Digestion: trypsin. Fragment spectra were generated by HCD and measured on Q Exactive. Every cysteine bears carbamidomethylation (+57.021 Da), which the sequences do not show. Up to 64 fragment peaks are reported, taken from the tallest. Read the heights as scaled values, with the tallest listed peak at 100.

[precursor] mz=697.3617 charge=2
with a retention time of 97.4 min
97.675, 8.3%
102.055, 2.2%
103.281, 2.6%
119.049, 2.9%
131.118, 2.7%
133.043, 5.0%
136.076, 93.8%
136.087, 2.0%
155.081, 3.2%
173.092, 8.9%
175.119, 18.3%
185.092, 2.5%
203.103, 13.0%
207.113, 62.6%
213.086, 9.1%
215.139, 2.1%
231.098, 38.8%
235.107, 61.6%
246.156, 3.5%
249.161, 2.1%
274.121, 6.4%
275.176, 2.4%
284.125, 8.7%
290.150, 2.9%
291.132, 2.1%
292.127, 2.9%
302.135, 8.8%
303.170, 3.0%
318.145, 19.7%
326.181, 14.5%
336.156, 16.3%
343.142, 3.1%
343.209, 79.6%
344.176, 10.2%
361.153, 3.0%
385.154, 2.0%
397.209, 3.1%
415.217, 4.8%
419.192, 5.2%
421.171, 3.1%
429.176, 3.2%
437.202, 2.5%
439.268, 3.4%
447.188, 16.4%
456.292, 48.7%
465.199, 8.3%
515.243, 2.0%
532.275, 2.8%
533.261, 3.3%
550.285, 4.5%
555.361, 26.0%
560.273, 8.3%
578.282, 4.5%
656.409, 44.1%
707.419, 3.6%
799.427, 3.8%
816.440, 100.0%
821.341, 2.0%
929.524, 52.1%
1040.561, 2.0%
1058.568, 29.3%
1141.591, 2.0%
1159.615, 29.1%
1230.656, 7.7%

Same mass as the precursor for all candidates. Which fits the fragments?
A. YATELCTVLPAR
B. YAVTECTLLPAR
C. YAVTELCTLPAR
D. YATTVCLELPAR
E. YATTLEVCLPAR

The answer is A.

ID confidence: 0.99
Identified fragments:
ion	m/z
imm. E	102.055
imm. C(cam)	133.043
imm. Y	136.076
AT-H2O internal	155.081
AT internal	173.092
y1+	175.119
TE-CO internal	203.103
a2+	207.113
TE-H2O internal	213.086
TE internal	231.098
b2+	235.107
y2+	246.156
LC internal	274.121
ATE-H2O internal	284.125
ATE internal	302.135
b3-H2O+	318.145
y3-NH3+	326.181
b3+	336.156
CTV-H2O internal	343.142
y3+	343.209
CTV internal	361.153
ATEL internal	415.217
a4+	437.202
y4-NH3+	439.268
b4-H2O+	447.188
y4+	456.292
b4+	465.199
a5+	550.285
y5+	555.361
b5-H2O+	560.273
b5+	578.282
y6+	656.409
y7+	816.440
y8+	929.524
y9-H2O+	1040.561
y9+	1058.568
y10+	1159.615
y11+	1230.656